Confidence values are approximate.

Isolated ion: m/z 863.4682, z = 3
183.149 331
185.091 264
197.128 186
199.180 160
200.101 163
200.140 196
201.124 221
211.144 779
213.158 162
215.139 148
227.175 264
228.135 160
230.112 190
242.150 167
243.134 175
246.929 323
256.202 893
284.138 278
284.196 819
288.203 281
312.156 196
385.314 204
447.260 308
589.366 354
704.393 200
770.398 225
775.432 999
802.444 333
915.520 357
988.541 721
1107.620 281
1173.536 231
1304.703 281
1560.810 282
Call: (+57.02)-IIYLNQLLQEDSLNVADLTSLR
Match probability: 0.35
Runners-up: anything else (0.65)
Ion assignments:
- int LT-H2O, 197.13
- int LL-CO, 199.18
- int LN-CO, 200.14
- int SL, 201.12
- int LT, 215.14
- int LL, 227.18
- int LN, 228.14
- int QL, 242.15
- a2, 256.20
- b2, 284.20
- y2, 288.20
- b3, 447.26
- y5, 589.37
- y6, 704.39
- y7, 775.43
- b6, 802.44
- b7, 915.52
- y9, 988.54

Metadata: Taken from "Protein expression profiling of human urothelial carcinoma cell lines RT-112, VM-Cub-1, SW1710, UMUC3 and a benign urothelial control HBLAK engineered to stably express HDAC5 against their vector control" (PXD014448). This one is from Homo sapiens. The proteins were cleaved with trypsin. For these measurements the instrument was Q Exactive and fragmentation was done by HCD.